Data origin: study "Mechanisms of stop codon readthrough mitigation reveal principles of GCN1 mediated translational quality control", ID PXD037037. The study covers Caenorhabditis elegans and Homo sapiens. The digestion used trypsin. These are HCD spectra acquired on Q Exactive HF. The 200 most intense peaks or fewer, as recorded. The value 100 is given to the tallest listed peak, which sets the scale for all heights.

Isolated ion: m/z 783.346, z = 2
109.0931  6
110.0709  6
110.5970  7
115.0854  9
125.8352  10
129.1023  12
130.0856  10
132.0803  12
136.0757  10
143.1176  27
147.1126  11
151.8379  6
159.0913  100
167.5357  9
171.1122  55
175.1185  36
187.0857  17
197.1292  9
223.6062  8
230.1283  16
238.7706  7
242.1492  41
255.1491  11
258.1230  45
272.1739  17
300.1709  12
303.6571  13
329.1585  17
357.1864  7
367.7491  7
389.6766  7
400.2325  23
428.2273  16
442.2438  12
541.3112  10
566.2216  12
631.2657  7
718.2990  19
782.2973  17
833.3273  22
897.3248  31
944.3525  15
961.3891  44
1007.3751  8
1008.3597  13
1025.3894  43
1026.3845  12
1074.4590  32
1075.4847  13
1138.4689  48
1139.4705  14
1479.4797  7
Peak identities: 175.12 is y1 +R; 566.22 is y4 +EM[Oxidation]D; 897.32 is y7 +DSE; 1025.39 is y8 +Q; 1138.47 is y9 +L; 171.11 is b2 +VA; 242.15 is b3 +A; 428.23 is b4 +W; 541.31 is b5 +L; 631.27 is y5-CH4SO; 718.30 is y6-CH4SO; 833.33 is y7-CH4SO; 961.39 is y8-CH4SO; 1007.38 is y8-H2O; 1008.36 is y8-NH3; 143.12 is a2; 400.23 is a4; 230.13 is internal AW-CO; 258.12 is internal AW; 272.17 is internal WL-CO; 300.17 is internal WL; 329.16 is internal AAW; 442.24 is internal AAWL; 159.09 is W immonium; 1026.38 is y8 isotope; 1139.47 is y9 isotope
Proposed sequence: VAAWLQDSEEM[Oxidation]DR - firm, 99%
PTMs: oxidation on M11
Monoisotopic mass: 1564.6828 Da
Intensity explained: 71%
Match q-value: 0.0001
Protein match: Oxysterol-binding protein-related protein 6 (OSBPL6, Q9BZF3)
Residues: 248-260
Species: Homo sapiens